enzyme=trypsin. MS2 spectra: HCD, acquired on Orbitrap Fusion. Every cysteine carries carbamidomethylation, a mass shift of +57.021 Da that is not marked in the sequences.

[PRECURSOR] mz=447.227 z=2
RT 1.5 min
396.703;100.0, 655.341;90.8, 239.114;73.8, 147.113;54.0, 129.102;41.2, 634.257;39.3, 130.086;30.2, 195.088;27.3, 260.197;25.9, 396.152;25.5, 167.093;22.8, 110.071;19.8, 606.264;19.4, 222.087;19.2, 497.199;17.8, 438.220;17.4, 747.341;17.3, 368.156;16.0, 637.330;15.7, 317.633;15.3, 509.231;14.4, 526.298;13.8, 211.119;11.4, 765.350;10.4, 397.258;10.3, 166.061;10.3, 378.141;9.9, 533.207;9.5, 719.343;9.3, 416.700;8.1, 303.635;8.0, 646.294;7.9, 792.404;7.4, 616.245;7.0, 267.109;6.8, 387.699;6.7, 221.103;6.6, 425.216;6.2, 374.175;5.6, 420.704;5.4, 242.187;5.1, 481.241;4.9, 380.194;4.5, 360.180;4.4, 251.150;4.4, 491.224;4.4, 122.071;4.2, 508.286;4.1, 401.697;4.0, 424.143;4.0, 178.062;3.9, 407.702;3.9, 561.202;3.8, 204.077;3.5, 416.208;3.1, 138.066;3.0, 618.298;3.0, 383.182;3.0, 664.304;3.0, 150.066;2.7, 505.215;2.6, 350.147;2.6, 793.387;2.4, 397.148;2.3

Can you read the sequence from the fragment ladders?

Precursor m/z = 447.227, charge = 2+, neutral mass = 892.439 Da.

y ladder as read from the C-terminus, with water plus a proton (19.018) as the base:
y1 147.113: +128.095 = K
y2 260.197: +113.084 = L/I
y3 397.258: +137.061 = H
y4 526.298: +129.040 = E
y5 655.341: +129.043 = E
y6 792.404: +137.063 = H
Step from the final y ion to the whole peptide (MH+): 101.04 = T

b ions in order from the N-terminus, measured from a proton (1.007):
b2 239.114: +238.107 = tentatively H + T, order unknown
b3 368.156: +129.042 = E
b4 497.199: +129.043 = E
b5 634.257: +137.058 = H
b6 747.341: +113.084 = L/I
How far from the last b ion to MH+ minus water? 128.10 = K

The matching peptide is THEEHLK; 892.440 Da is its calculated mass. Note that the steps do not separate L from I.

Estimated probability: 99%
Ion assignments: 396.703 [y6 2+], 655.341 [y5], 239.114 [b2], 147.113 [y1], 129.102 [y1-H2O], 634.257 [b5], 130.086 [y1-NH3], 260.197 [y2], 396.152 [int. HEE], 110.071 [imm(H)], 606.264 [a5], 497.199 [b4], 438.220 [precursor-H2O 2+], 747.341 [b6], 368.156 [b3], 637.330 [y5-H2O], 317.633 [b5 2+], 526.298 [y4], 211.119 [a2], 397.258 [y3], 378.141 [int. HEE-H2O], 533.207 [int. HEEH], 719.343 [a6], 792.404 [y6], 616.245 [b5-H2O], 267.109 [int. HE], 387.699 [y6-H2O 2+], 221.103 [b2-H2O], 374.175 [b6 2+], 242.187 [y2-H2O], 380.194 [int. EHL], 251.150 [int. HL], 508.286 [y4-H2O], 350.147 [b3-H2O]